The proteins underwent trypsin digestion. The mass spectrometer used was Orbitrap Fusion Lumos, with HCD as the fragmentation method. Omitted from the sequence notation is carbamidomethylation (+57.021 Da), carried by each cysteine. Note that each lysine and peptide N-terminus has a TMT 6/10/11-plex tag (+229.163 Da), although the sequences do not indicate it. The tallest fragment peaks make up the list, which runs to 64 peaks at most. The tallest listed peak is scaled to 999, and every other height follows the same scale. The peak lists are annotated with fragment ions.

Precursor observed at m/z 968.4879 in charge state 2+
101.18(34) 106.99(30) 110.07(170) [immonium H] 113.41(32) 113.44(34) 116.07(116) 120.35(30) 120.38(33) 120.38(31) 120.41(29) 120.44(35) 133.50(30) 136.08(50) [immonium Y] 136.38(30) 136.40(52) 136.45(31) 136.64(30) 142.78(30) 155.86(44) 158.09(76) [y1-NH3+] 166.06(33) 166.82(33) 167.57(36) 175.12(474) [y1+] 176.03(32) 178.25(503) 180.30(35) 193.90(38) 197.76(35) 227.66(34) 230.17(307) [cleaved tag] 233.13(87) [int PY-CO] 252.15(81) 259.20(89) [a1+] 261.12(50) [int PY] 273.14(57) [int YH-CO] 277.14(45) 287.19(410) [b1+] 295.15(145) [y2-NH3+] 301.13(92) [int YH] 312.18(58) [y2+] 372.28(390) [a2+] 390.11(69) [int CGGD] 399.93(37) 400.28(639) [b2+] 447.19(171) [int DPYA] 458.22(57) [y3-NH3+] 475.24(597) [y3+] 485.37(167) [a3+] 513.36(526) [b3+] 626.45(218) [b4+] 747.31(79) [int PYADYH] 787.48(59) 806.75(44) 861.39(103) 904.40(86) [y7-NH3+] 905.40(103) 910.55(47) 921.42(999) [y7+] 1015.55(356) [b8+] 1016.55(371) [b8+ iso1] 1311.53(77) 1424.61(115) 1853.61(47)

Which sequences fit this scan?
{"GIIICGGDPYADYHR": "confident"}

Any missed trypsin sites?
There are none.

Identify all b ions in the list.
b1, b2, b3, b4 and b8.